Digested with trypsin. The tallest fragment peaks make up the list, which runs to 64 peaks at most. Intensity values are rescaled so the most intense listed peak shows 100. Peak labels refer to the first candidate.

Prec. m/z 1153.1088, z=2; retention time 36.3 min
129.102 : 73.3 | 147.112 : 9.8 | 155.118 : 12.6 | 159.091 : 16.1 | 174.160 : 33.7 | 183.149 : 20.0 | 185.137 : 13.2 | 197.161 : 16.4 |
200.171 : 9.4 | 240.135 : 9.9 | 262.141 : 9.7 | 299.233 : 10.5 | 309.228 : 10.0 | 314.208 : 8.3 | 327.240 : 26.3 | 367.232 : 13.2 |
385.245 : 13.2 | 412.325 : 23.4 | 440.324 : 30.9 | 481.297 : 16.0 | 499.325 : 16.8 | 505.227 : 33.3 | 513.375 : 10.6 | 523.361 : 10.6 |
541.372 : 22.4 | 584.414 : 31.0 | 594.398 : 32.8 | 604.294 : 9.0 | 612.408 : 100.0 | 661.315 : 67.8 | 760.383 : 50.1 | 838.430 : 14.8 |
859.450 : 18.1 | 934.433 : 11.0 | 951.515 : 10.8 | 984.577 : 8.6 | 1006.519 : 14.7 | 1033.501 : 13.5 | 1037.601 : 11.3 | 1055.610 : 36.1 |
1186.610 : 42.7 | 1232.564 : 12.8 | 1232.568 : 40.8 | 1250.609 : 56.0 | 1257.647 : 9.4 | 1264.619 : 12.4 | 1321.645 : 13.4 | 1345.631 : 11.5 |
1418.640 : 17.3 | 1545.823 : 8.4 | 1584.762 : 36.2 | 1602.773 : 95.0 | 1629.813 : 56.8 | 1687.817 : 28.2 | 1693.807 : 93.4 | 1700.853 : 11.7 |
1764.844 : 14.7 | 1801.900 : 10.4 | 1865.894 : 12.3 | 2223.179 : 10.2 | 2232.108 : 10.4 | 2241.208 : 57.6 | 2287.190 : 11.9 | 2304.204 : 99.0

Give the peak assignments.
* 129.102 = y1-H2O
* 147.112 = y1
* 262.141 = y2
* 309.228 = b3-H2O
* 314.208 = internal-VIT
* 327.240 = b3
* 385.245 = internal-VITA
* 412.325 = a4
* 440.324 = b4
* 505.227 = y4
* 513.375 = a5
* 523.361 = b5-H2O
* 541.372 = b5
* 584.414 = a6
* 594.398 = b6-H2O
* 604.294 = y5
* 612.408 = b6
* 661.315 = y6
* 760.383 = y7
* 859.450 = y8
* 984.577 = b10
* 1006.519 = y9
* 1037.601 = b11-H2O
* 1055.610 = b11
* 1186.610 = y11-CH4SO
* 1250.609 = y11
* 1257.647 = y12-CH4SO
* 1321.645 = y12
* 1545.823 = b15
* 1629.813 = y16-CH4SO
* 1693.807 = y16
* 1700.853 = y17-CH4SO
* 1764.844 = y17
* 1801.900 = y18-CH4SO
* 1865.894 = y18

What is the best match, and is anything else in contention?
KVVITAPSSTAPM[+15.9949]FVVGVNEDK
Chance of being right: 0.99